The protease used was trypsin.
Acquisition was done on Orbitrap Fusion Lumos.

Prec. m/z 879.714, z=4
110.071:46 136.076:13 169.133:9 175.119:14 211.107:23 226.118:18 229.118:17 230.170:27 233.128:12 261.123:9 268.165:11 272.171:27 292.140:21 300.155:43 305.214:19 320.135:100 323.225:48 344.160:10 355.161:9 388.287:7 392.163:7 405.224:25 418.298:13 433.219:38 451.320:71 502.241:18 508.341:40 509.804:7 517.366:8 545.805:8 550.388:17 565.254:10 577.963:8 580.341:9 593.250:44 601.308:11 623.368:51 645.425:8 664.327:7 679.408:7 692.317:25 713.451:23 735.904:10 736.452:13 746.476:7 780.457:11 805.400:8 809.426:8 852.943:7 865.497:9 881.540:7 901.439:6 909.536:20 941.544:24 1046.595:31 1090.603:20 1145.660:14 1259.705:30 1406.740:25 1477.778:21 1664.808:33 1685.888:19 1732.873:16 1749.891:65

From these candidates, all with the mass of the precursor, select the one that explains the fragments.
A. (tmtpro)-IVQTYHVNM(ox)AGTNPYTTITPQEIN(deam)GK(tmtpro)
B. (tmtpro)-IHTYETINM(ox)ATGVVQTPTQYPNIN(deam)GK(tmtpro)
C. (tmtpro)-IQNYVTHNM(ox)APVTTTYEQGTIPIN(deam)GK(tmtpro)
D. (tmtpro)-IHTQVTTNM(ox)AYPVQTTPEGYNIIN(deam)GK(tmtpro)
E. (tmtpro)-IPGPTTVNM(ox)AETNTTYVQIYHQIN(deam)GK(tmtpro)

A = (tmtpro)-IVQTYHVNM(ox)AGTNPYTTITPQEIN(deam)GK(tmtpro). Count the b and y ions that match: 18 for A, 5 for B, 5 for C, 5 for D and 5 for E.

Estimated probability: 99%
Matched peaks: {"imm H": 110.071, "imm Y": 136.076, "cleaved tag": 305.214, "internal PQE": 355.161, "b1": 418.298, "y1": 451.320, "y2": 508.341, "b2": 517.366, "y7^2": 545.805, "y3": 623.368, "b3": 645.425, "y4": 736.452, "b4": 746.476, "b12-H2O^2": 809.426, "y5": 865.497, "a5": 881.540, "b5": 909.536, "b6": 1046.595, "y7": 1090.603, "b7": 1145.660, "b8": 1259.705, "b9": 1406.740, "b10": 1477.778, "b13-CH4SO": 1685.888, "b13-NH3": 1732.873, "b13": 1749.891}